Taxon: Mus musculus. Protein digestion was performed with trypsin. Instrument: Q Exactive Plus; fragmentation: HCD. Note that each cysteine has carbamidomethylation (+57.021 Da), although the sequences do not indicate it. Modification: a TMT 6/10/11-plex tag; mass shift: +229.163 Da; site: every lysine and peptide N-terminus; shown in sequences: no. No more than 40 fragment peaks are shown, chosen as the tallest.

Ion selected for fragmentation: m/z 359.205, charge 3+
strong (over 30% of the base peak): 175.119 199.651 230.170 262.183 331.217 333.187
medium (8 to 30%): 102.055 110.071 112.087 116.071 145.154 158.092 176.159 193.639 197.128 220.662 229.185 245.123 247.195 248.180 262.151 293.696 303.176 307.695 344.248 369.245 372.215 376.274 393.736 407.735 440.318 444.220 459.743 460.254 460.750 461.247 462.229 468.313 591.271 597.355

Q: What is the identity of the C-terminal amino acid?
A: Residue: arginine (R).

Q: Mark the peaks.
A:
  102.055 Imm-E
  112.087 Imm-R-NH3
  158.092 y1-NH3
  175.119 y1
  193.639 b1++
  230.170 cleaved tag
  245.123 y2-NH3
  262.151 y2
  307.695 b3++
  333.187 y3
  372.215 b4++
  407.735 b5++
  444.220 y4-H2O
  462.229 y4
  468.313 b2-NH3
  591.271 y5
  597.355 b3-NH3

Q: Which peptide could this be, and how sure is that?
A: RVEEASR
Match confidence: very strong, 99%
Alternative assignments: -

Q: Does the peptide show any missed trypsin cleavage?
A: 1 found, after R1.

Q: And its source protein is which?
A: Nuclear pore glycoprotein p62 (Nup62, Q63850), residues 502 to 508.